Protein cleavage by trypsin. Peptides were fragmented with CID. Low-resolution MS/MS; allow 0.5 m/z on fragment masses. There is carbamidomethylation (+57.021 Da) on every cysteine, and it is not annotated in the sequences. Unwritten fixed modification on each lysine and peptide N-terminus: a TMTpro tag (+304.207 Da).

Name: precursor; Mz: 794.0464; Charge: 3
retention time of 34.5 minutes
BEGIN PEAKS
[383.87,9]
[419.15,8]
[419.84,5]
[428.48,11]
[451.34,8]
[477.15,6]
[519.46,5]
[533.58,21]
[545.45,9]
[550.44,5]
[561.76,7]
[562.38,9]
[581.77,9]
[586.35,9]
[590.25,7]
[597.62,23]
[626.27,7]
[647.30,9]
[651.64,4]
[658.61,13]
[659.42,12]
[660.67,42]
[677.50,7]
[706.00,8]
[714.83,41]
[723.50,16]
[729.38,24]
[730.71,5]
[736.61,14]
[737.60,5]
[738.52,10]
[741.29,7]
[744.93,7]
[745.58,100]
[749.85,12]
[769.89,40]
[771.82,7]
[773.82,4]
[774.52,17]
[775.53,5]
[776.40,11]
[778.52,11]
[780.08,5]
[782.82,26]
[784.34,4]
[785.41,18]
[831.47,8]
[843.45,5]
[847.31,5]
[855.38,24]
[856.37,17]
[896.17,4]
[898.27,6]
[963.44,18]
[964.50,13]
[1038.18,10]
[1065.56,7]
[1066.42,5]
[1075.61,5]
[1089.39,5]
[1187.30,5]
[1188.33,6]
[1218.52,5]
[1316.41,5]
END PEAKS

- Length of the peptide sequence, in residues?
  20 residues.

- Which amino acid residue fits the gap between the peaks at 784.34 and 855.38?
  Gap of 71.04 observed, consistent with residue mass 71.04 for alanine (A).

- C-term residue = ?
  R (arginine).

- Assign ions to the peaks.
  y5+ = 590.25 | y8+ +PEF = 963.44 | y10+ +GS(+79.97) = 1187.30 | y12++ +GA = 658.61 | y13++ +I = 714.83 | b3+ +HGS = 586.35 | b5+ +PT = 784.34 | b6+ +A = 855.38 | b6++ = 428.48 | b8+ +PI = 1065.56 | b8++ = 533.58 | b10++ +GA = 597.62 | b15++ = 896.17 | y10-H3PO4+ = 1089.39 | y10-H3PO4++ = 545.45 | y15-H3PO4++ = 749.85 | b12-H3PO4++ = 660.67 | b15-H3PO4++ = 847.31 | b6+ isotope = 856.37 | y8+ isotope = 964.50 | b8+ isotope = 1066.42

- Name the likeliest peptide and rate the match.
  HGSPTAPIGAGS(+79.97)PEFTEQGR
Match confidence: firm
Runners-up: none in contention